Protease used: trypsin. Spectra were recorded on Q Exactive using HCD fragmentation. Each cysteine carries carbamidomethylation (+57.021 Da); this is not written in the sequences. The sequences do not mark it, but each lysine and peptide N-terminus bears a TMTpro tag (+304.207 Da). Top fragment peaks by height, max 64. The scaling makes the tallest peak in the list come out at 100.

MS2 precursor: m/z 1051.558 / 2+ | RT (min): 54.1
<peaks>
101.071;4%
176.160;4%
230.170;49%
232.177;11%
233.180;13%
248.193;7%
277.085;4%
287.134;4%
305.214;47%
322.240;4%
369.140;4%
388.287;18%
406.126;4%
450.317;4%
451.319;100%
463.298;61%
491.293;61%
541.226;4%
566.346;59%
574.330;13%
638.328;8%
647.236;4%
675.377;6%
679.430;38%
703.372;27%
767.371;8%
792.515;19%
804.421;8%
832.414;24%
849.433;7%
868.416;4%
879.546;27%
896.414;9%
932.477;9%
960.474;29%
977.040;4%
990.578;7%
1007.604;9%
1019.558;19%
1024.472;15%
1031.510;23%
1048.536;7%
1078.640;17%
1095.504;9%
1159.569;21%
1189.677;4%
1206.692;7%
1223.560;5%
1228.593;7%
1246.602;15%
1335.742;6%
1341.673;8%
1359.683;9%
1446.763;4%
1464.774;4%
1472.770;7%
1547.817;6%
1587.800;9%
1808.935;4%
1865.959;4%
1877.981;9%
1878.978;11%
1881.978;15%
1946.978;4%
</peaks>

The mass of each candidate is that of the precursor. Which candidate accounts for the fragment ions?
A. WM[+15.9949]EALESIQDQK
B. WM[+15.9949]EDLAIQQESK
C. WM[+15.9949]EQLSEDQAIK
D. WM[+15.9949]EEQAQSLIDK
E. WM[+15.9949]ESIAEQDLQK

Option D, WM[+15.9949]EEQAQSLIDK. b and y ions matched to peaks: 6 for A, 6 for B, 6 for C, 17 for D and 6 for E.

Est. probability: 0.99
Assignments:
101.071 → imm. Q
277.085 → int. M[+15.9949]E
287.134 → int. AQS
305.214 → intact tag
406.126 → int. M[+15.9949]EE
451.319 → y1
463.298 → a1
491.293 → b1
566.346 → y2
574.330 → b2-CH4SO
638.328 → b2
679.430 → y3
703.372 → b3-CH4SO
767.371 → b3
792.515 → y4
832.414 → b4-CH4SO
868.416 → a4
879.546 → y5
896.414 → b4
960.474 → b5-CH4SO
990.578 → y6-NH3
1007.604 → y6
1019.558 → parent-CH4SO++
1024.472 → b5
1031.510 → b6-CH4SO
1078.640 → y7
1095.504 → b6
1159.569 → b7-CH4SO
1189.677 → y8-NH3
1206.692 → y8
1223.560 → b7
1246.602 → b8-CH4SO
1335.742 → y9
1359.683 → b9-CH4SO
1446.763 → y10-H2O
1464.774 → y10
1472.770 → b10-CH4SO
1547.817 → y11-CH4SO
1587.800 → b11-CH4SO